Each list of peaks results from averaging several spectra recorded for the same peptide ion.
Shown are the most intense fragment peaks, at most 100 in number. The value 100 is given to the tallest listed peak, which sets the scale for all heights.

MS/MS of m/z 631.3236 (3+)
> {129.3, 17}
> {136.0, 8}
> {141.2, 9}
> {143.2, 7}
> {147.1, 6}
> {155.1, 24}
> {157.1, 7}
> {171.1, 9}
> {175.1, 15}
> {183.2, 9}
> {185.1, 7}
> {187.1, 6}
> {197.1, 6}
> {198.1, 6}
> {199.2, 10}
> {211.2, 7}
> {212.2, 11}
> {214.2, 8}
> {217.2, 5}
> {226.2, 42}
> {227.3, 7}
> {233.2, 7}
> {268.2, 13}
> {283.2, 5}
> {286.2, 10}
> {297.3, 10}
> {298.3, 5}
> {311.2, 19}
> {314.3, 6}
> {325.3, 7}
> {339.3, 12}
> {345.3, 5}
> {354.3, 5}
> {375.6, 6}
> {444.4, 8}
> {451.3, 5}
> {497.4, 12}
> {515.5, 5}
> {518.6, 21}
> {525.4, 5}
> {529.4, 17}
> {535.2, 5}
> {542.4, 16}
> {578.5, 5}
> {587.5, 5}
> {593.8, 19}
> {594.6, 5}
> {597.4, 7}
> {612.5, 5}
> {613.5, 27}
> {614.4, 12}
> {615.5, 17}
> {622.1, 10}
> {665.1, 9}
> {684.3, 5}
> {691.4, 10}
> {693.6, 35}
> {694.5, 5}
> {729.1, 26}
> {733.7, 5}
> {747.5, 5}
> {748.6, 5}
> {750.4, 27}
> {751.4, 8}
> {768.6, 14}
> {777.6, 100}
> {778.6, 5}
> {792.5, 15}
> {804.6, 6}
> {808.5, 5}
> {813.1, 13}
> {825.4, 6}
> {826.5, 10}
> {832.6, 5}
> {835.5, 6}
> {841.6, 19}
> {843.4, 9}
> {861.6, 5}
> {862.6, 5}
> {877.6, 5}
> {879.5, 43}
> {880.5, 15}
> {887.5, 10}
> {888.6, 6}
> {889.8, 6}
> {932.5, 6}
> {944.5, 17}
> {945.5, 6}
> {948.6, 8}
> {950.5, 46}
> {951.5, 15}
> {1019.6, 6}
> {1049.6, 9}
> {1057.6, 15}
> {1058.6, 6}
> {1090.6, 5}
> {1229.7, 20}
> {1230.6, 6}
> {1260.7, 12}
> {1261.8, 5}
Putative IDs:
1) LPGAPAGVGDLGHHAGYFR (high)
PTMs: none
Monoisotopic mass: 1890.9489 Da
Bonds covered: 15 of 18
Order not fixed by the main ion series: G9-D10, G16-F18
Matched peaks: y15++ at 777.6, y13++ at 693.6, y5 at 613.5, y6 at 750.4, y14++ at 729.1, y11 at 1229.7, y17++ at 841.6, y18+++ at 593.8, y8 at 944.5, y9++ at 529.4, y11++ at 615.5, y4 at 542.4, y1 at 175.1, y9 at 1057.6, y15-H2O++ at 768.6, b3 at 268.2, y16++ at 813.1, b4 at 339.3, y5 isotope at 614.4, y7 at 887.5, a2 at 183.2, y12++ at 665.1, b11 at 948.6, y6 isotope at 751.4, b2 at 211.2, y11 isotope at 1230.6, y8 isotope at 945.5, y7 isotope at 888.6, b10 at 835.5, y9 isotope at 1058.6

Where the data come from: The sample derives from Zea mays. Frag. method: HCD. The fragment scans are low resolution (about ±0.5 m/z).